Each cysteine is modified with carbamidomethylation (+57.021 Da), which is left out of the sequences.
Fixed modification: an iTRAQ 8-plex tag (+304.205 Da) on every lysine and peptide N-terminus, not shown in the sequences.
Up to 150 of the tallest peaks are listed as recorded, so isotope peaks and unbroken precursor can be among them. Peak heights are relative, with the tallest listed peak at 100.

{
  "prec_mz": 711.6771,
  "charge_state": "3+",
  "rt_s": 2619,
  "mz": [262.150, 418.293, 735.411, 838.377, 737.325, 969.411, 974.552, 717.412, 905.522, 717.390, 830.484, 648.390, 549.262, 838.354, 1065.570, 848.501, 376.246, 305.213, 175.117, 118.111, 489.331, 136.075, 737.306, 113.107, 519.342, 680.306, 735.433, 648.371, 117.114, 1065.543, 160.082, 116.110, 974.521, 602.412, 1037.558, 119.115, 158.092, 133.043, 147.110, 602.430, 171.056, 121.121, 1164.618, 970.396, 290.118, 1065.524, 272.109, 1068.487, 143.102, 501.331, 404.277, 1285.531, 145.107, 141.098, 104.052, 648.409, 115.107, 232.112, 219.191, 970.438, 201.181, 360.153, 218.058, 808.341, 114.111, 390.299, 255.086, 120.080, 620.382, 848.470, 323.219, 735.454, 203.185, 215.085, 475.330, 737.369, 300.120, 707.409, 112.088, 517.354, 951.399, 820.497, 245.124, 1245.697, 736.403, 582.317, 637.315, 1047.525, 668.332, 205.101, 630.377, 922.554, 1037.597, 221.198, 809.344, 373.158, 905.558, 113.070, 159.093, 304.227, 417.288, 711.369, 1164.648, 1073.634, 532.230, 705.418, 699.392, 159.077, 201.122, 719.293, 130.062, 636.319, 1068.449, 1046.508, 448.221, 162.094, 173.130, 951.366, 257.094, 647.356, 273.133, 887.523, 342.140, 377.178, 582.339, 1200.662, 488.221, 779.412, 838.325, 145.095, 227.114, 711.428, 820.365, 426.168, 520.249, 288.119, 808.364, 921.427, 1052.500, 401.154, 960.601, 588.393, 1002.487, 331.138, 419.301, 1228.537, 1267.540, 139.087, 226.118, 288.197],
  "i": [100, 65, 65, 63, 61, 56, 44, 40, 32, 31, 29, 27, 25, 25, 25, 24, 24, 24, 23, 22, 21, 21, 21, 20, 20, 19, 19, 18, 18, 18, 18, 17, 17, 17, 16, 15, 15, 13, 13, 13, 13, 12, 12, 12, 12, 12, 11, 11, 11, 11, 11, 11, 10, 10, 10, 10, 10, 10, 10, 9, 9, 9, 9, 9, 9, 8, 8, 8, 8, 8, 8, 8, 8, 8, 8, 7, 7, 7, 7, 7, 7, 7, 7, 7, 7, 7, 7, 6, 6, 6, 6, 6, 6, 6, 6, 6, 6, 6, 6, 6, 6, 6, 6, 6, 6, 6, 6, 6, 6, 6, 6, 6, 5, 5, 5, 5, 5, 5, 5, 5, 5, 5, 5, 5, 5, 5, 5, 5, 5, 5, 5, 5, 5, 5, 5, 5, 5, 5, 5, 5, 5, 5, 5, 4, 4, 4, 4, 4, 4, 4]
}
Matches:
#1 ITESIGCVMTGMTADSR, 99%
PTMs: only the fixed ones; Formula: C79[13C]7H149N24[15N]O31S3; Explained intensity: 54%; Bonds covered: 16 of 16; Taxon: Mus musculus; Order taken from the database: none
Fragment annotation: imm. M 104.052; imm. R-NH3 112.088; reporter ion 113.107; reporter ion 114.111; reporter ion 115.107; reporter ion 116.110; reporter ion 117.114; reporter ion 118.111; reporter ion 119.115; reporter ion 121.121; imm. C(cam) 133.043; y1-NH3 158.092; TG internal 159.077; SI-CO internal 173.130; y1 175.117; SI internal 201.122; GC internal 218.058; y2-NH3 245.124; y2 262.150; TAD internal 288.119; MTG internal 290.118; cleaved tag 305.213; y3-NH3 360.153; y3 377.178; a1 390.299; b1 418.293; y4 448.221; b2-H2O 501.331; b2 519.342; y5-NH3 532.230; y5 549.262; a3 620.382; b3-H2O 630.377; b3 648.390; y6 680.306; b4-H2O 717.412; b4 735.411; y7 737.325; y8-H2O 820.365; b5-H2O 830.484; y8 838.377; b5 848.501; b6-H2O 887.523; b6 905.522; y9-H2O 951.399; y9 969.411; a7 1037.558; b7 1065.543; y10 1068.487; b8 1164.618; y12-H2O 1267.540; y12 1285.531

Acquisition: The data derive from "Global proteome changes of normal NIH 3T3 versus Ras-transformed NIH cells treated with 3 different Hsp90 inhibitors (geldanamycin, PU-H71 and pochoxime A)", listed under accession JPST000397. Sample: Mus musculus. Protein digestion was performed with trypsin. These spectra were measured on TripleTOF 5600.